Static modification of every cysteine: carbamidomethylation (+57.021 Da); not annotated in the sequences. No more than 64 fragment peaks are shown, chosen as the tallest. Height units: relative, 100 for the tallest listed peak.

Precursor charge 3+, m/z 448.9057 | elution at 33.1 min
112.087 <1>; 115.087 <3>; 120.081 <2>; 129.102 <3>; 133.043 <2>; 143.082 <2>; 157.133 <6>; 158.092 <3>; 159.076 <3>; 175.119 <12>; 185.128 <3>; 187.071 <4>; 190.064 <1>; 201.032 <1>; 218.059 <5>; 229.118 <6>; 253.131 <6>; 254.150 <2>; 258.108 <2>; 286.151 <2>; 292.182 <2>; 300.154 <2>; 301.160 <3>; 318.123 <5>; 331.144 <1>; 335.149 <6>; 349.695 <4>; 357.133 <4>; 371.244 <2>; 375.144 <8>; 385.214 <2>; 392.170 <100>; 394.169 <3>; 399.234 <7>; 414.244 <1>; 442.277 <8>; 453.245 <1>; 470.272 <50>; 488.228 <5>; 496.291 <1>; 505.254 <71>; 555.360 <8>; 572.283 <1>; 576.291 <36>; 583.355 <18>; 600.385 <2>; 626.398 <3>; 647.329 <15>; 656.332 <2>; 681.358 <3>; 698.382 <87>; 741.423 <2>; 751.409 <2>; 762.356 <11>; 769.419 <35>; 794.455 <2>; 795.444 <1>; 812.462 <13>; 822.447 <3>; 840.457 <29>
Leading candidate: RELALDAALGCR (very high)
Modifications: only the fixed ones
Chemical formula: C55H97N19O18S
Calculated mass: 1343.6980 Da
Precursor error: -2.0 ppm
Explained intensity: 95%
Peak identities:
112.087	immonium R-NH3
115.087	internal AA-CO
133.043	immonium C(cam)
143.082	internal AA
157.133	internal LA-CO
158.092	y1-NH3
159.076	internal DA-CO
175.119	y1
185.128	internal LA
187.071	internal DA
190.064	internal GC-CO
218.059	internal GC
229.118	internal LD
253.131	y4(2+)
258.108	internal DAA
286.151	b2
292.182	b5(2+)
300.154	internal ALD
318.123	y2-NH3
331.144	internal LGC
335.149	y2
349.695	b6(2+)
371.244	a3
375.144	y3-NH3
385.214	b7(2+)
392.170	y3
399.234	b3
442.277	a4
453.245	b4-NH3
470.272	b4
488.228	y4-NH3
505.254	y4
555.360	a5
576.291	y5
583.355	b5
647.329	y6
681.358	b6-NH3
698.382	b6
741.423	a7
751.409	b7-H2O
762.356	y7
769.419	b7
812.462	a8
822.447	b8-H2O
840.457	b8

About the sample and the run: The sample: run type: standard. Fragmentation type: HCD. No biological sample was used; the peptides were synthesised.